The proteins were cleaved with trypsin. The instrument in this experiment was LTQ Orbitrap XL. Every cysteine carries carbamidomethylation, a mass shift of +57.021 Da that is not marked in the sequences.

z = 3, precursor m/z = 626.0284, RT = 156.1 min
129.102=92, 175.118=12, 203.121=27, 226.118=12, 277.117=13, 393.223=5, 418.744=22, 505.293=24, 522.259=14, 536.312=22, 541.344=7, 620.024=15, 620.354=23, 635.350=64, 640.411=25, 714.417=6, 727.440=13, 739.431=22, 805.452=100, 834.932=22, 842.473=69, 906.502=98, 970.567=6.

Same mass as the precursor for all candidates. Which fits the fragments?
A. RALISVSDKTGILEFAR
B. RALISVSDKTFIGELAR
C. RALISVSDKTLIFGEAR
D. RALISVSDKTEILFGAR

Choose A, RALISVSDKTGILEFAR. b and y ions matched: 12 for A, 9 for B, 9 for C and 9 for D.

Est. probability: 0.99
Fragment assignments:
- 175.118: y1
- 277.117: int EF
- 393.223: y3
- 522.259: y4
- 536.312: b10(2+)
- 541.344: b5
- 620.024: precursor-H2O(3+)
- 620.354: precursor-NH3(3+)
- 635.350: y5
- 640.411: b6
- 727.440: b7
- 805.452: y7
- 842.473: b8
- 906.502: y8
- 970.567: b9